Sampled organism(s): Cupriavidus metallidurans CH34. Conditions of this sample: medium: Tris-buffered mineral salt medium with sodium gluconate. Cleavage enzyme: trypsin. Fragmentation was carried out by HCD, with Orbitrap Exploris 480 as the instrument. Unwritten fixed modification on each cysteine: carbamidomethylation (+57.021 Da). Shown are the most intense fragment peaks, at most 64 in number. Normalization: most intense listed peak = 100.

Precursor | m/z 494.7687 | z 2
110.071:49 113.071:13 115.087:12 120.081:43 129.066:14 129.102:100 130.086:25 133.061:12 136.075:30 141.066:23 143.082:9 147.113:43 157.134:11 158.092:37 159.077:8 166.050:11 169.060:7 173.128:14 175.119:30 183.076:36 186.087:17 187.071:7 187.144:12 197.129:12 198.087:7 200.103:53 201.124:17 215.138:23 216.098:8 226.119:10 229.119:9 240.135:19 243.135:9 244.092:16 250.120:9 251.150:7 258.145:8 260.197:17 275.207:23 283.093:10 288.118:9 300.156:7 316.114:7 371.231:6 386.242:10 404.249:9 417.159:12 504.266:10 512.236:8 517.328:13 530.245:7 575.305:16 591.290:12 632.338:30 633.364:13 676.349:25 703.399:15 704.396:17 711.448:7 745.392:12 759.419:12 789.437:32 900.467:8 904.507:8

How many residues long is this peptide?
It contains 9 residues.

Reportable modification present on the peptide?
No, nothing to report.

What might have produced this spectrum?
* AQLTADEIK [firm]

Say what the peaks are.
129.10: y1-H2O, 130.09: y1-NH3, 147.11: y1, 183.08: b2-NH3, 200.10: b2, 260.20: y2, 288.12: internal TAD, 316.11: internal ADE, 371.23: y3-H2O, 417.16: internal TADE, 504.27: y4, 575.31: y5, 676.35: y6, 789.44: y7, 900.47: y8-NH3

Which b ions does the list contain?
b2.

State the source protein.
ATP synthase subunit b (atpF, Q1LHK6), residues 83 to 91.